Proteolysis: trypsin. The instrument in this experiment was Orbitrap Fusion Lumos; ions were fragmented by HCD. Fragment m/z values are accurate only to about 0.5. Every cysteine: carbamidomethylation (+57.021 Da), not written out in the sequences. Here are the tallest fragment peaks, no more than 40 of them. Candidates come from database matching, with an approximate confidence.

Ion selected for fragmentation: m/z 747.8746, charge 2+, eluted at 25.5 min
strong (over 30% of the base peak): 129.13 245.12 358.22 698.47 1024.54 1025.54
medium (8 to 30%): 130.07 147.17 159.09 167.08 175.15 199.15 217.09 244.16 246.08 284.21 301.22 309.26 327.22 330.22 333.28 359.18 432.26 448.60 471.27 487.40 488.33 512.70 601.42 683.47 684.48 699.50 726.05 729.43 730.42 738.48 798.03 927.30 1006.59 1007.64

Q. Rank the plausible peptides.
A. DELLPTQPTSEHK - 99%

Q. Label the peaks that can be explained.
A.
- 129.13: y1-H2O
- 147.17: y1
- 217.09: a2
- 245.12: b2
- 284.21: y2
- 330.22: a3
- 358.22: b3
- 359.18: b3 13C
- 471.27: b4
- 601.42: y5
- 698.47: y6
- 699.50: y6 13C
- 1024.54: y9
- 1025.54: y9 13C